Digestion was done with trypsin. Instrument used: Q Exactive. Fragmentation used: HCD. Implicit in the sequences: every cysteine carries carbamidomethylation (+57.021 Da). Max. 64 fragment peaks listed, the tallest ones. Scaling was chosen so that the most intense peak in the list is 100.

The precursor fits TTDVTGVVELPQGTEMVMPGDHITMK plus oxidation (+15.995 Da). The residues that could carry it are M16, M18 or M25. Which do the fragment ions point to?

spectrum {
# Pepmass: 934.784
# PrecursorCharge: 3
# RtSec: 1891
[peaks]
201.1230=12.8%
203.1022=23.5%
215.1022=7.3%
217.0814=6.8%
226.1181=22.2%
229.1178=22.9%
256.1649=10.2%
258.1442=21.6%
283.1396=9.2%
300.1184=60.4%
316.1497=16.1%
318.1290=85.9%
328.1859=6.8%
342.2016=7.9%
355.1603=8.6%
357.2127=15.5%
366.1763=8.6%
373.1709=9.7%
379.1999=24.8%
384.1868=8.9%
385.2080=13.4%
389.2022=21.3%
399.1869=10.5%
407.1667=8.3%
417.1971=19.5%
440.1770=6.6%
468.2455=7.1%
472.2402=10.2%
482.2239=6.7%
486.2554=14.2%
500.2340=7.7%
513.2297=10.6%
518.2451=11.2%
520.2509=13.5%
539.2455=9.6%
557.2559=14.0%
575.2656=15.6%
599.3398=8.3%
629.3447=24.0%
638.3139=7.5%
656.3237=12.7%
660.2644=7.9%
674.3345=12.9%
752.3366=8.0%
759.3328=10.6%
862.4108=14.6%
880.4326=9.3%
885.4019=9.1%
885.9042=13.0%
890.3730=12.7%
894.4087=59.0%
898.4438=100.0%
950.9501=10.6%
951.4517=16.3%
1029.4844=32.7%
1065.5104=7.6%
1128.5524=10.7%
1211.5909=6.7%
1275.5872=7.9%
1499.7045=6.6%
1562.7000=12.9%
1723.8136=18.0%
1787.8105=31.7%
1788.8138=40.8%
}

With the modification on M16 there is a fit to y9 at 1029.4844 and y10 at 1128.5524; with it on M18 there is not. M16, not M25, is consistent with y3 at 379.1999, y8 at 898.4438 and y9 at 1029.4844. The site of modification is M16; the peptide is TTDVTGVVELPQGTEM[+15.9949]VMPGDHITMK.

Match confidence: almost certain, 99%
Annotation: 379.1999 y3, 629.3447 y5, 898.4438 y8, 1029.4844 y9, 1128.5524 y10, 1275.5872 y11, 1562.7000 y14, 1787.8105 y16, 894.4087 y16^2, 950.9501 y17^2, 203.1022 b2, 318.1290 b3, 417.1971 b4, 518.2451 b5, 575.2656 b6, 674.3345 b7, 880.4326 y8-H2O, 1211.5909 y11-CH4SO, 1723.8136 y16-CH4SO, 862.4108 y16-CH4SO^2, 885.4019 y16-H2O^2, 300.1184 b3-H2O, 399.1869 b4-H2O, 500.2340 b5-H2O, 557.2559 b6-H2O, 656.3237 b7-H2O, 389.2022 a4, 201.1230 int(VT), 215.1022 int(DV), 217.0814 int(TD), 226.1181 int(PQ), 229.1178 int(VE), 256.1649 int(GVV), 258.1442 int(VTG), 283.1396 int(PQG), 316.1497 int(TDV), 328.1859 int(VVE), 342.2016 int(VEL), 357.2127 int(VTGV), 366.1763 int(DHI), 373.1709 int(DVTG), 384.1868 int(PQGT), 385.2080 int(GVVE), 407.1667 int(PGDH), 468.2455 int(ELPQ), 513.2297 int(PQGTE), 520.2509 int(PGDHI), 660.2644 int(PQGTEM[+15.9949]), 885.9042 y16-H2O^2+i, 951.4517 y17^2+i, 1788.8138 y16+i